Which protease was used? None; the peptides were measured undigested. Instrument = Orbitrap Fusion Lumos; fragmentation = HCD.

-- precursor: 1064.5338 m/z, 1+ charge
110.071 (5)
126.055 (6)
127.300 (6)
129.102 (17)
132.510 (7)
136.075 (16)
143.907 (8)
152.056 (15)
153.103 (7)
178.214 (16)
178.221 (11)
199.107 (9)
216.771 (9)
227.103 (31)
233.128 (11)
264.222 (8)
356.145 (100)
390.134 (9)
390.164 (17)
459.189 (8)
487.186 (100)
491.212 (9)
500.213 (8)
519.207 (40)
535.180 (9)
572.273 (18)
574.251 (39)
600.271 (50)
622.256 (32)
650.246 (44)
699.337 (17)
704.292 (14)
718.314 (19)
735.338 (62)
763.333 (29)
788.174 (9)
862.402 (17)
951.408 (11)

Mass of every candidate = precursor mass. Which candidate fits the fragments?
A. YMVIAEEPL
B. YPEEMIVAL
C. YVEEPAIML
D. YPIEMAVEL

B; YPEEMIVAL. Number of matched b and y ions: 0 for A, 5 for B, 0 for C and 0 for D.

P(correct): 98%
Fragment assignments:
ion	m/z
b3	390.16
b4	519.21
b5	650.25
b6	763.33
b7	862.40
a2	233.13
a4	491.21
a5	622.26
a6	735.34
int. PEE	356.15
int. EEM	390.13
int. PEEM	487.19
int. PEEMI	600.27
int. PEEMIV	699.34
immonium Y	136.08